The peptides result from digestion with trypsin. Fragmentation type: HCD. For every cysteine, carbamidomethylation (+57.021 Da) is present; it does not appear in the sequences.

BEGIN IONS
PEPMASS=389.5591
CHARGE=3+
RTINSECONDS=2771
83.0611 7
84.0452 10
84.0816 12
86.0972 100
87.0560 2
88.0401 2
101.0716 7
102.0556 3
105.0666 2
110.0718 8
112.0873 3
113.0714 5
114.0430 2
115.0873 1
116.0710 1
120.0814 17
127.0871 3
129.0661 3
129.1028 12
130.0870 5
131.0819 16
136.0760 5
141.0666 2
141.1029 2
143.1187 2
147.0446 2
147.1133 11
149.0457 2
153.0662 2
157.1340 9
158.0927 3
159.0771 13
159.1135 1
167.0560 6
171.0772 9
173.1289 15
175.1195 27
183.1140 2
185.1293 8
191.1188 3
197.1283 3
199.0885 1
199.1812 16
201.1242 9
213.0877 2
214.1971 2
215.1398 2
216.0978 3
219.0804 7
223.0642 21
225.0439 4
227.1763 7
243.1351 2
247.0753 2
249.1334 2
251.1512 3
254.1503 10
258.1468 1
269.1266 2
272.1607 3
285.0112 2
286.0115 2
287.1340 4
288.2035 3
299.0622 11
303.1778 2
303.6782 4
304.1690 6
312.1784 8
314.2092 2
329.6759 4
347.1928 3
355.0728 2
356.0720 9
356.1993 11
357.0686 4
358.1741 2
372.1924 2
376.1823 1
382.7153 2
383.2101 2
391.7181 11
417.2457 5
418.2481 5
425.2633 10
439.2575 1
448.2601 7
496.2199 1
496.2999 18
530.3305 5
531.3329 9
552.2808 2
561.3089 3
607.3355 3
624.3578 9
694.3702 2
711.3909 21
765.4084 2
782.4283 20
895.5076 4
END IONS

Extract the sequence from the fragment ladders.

For the precursor at m/z 389.5591 in charge state 3+, the neutral mass is 1165.655 Da.

y fragments, read from the C-terminus, starting with one water and one proton (19.018):
y1 175.1195: +156.1017 = R
y2 312.1784: +137.0589 = H
y3 425.2633: +113.0849 = L/I
y4 496.2999: +71.0366 = A
y5 624.3578: +128.0579 = Q
y6 711.3909: +87.0331 = S
y7 782.4283: +71.0374 = A
y8 895.5076: +113.0793 = L/I
End of the y ladder to MH+: 271.16 = a stretch of undetermined residues

b series, N-terminal end first, starting from the mass of a proton (1.007):
b2 159.0771: +158.0698 = a gap that could be A + S, or G + T
b3 272.1607: +113.0836 = L/I

So far the sequence reads {158.0698}LLASQALHR, with masses in place of the unread parts. Each L may be isoleucine.

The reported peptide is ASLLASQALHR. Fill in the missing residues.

- AS: calculated 158.069, observed 158.0698
The whole peptide comes to 1165.657 Da, against 1165.655 measured.

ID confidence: 99%
Interpreted peaks:
- 86.0972: Imm-L/I
- 175.1195: y1
- 711.3909: y6
- 782.4283: y7
- 496.2999: y4
- 199.1812: LL-CO internal
- 131.0819: a2
- 173.1289: SL-CO internal
- 159.0771: b2
- 391.7181: y7^2
- 356.1993: y6^2
- 254.1503: b3-H2O
- 425.2633: y3
- 84.0452: Imm-Q-NH3
- 624.3578: y5
- 201.1242: SL internal
- 157.1340: LA-CO internal
- 312.1784: y2
- 110.0718: Imm-H
- 185.1293: LA internal
- 101.0716: Imm-Q
- 448.2601: y8^2
- 227.1763: LL internal
- 304.1690: y5-NH3^2
- 895.5076: y8
- 287.1340: ASQ internal
- 607.3355: y5-NH3
- 216.0978: SQ internal
- 112.0873: Imm-R-NH3
- 272.1607: b3
- 347.1928: y6-H2O^2
- 158.0927: y1-NH3
- 251.1512: LH internal
- 314.2092: SLL internal
- 765.4084: y7-NH3
- 141.0666: b2-H2O
- 382.7153: y7-H2O^2
- 694.3702: y6-NH3
- 358.1741: ASQA internal
- 269.1266: ASQ-H2O internal
- 183.1140: SL-H2O internal
- 439.2575: y8-H2O^2